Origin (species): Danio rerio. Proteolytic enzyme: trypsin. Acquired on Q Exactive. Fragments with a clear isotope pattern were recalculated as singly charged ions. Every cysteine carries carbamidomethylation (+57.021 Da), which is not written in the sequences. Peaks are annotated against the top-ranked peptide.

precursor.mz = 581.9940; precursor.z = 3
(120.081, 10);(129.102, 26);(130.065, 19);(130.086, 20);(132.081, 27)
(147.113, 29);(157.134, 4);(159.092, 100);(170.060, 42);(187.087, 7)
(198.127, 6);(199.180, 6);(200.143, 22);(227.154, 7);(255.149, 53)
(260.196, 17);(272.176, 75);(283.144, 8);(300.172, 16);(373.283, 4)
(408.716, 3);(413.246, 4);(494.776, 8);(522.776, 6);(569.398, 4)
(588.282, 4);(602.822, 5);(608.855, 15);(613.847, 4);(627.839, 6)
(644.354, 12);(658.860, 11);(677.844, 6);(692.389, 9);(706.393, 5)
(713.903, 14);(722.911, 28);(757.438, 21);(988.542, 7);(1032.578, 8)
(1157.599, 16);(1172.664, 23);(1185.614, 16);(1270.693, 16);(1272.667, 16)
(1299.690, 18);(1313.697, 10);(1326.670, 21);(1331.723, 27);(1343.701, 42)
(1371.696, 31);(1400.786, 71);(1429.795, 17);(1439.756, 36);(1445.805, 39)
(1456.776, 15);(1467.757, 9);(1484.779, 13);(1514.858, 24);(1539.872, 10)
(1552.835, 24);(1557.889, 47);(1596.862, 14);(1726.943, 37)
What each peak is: none
Candidate: no confident match
Precursor neutral mass: 1742.960 Da